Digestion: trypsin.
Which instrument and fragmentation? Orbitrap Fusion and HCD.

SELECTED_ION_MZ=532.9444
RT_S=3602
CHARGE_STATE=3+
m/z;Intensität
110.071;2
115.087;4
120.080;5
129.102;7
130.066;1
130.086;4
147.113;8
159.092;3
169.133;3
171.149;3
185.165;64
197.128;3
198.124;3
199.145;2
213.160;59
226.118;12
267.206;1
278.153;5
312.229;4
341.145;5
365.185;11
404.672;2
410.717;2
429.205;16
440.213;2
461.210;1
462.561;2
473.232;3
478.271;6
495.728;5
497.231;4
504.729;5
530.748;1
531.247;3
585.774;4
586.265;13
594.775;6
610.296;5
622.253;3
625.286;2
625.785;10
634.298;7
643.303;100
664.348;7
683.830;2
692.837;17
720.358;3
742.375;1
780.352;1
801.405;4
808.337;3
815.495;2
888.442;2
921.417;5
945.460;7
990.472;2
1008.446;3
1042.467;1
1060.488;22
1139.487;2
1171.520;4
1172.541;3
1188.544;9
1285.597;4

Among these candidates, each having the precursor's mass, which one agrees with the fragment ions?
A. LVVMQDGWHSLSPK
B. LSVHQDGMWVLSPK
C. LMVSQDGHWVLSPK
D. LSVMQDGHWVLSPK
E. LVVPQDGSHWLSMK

E, which is LVVPQDGSHWLSMK. Matched b and y ions by option: 7 for A, 2 for B, 2 for C, 2 for D and 19 for E.

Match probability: 99%
Fragment assignments: {"147.113": "y1", "278.153": "y2", "365.185": "y3", "478.271": "y4", "664.348": "y5", "801.405": "y6", "888.442": "y7", "945.460": "y8", "473.232": "y8++", "1060.488": "y9", "530.748": "y9++", "1188.544": "y10", "594.775": "y10++", "1285.597": "y11", "643.303": "y11++", "429.205": "y11+++", "692.837": "y12++", "742.375": "y13++", "213.160": "b2", "312.229": "b3", "129.102": "y1-H2O", "130.086": "y1-NH3", "1042.467": "y9-H2O", "1171.520": "y10-NH3", "585.774": "y10-H2O++", "586.265": "y10-NH3++", "634.298": "y11-H2O++", "683.830": "y12-H2O++", "185.165": "a2", "169.133": "VP-CO internal", "171.149": "VV-CO internal", "197.128": "VP internal", "198.124": "PQ-CO internal", "199.145": "VV internal", "226.118": "PQ internal", "341.145": "PQD internal", "440.213": "VPQD internal", "622.253": "PQDGSH internal", "110.071": "imm(H)", "159.092": "imm(W)"}